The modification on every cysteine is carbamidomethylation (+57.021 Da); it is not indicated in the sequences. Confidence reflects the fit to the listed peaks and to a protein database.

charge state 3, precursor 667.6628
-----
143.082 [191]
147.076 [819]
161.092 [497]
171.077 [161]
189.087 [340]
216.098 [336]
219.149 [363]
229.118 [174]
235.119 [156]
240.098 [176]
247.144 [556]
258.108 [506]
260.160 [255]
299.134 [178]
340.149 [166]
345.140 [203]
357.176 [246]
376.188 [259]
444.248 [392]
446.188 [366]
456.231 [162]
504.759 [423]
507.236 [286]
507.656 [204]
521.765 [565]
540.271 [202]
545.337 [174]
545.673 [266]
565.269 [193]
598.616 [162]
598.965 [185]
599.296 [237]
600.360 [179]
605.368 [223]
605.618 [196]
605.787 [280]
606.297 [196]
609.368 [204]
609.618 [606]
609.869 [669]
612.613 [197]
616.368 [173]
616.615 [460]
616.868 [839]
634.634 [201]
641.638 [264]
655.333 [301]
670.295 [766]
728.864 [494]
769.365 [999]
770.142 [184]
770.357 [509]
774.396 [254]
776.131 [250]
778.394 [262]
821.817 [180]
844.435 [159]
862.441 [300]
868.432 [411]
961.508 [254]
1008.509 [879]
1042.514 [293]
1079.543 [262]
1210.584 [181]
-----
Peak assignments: 147.076 (y1); 161.092 (a2); 171.077 (b2-H2O); 189.087 (b2); 260.160 (y2); 299.134 (b3-H2O); 345.140 (internal SQE); 357.176 (internal QEV); 376.188 (internal EVF); 444.248 (y4); 446.188 (b4); 456.231 (y8 2+); 504.759 (y9 2+); 540.271 (y10 2+); 565.269 (internal PHSKD); 655.333 (y12 2+); 728.864 (y13 2+); 770.357 (b14-H2O 2+); 774.396 (y7); 778.394 (y14 2+); 1008.509 (y9); 1079.543 (y10); 1210.584 (y11)
Matches: {"TSQEVFVMAPHSKDPSIQ": "confident, 99%"}
Modified residues: none; Elemental formula: C87H137N23O29S; Monoisotopic mass: 1999.9673 Da; Cleavages seen: 12 of 17; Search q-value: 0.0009; Protein match: Vitellogenin (NEMVEDRAFT_v1g205229, A7S177); Neutral mass: 1999.967 Da

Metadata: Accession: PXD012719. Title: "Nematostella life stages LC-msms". Origin (species): Nematostella vectensis. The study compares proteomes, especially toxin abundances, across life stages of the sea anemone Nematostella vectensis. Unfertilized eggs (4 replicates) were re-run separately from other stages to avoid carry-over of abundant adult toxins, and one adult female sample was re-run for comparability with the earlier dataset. Peptides were generated by digestion with trypsin. MS/MS on Q Exactive, fragmentation by HCD.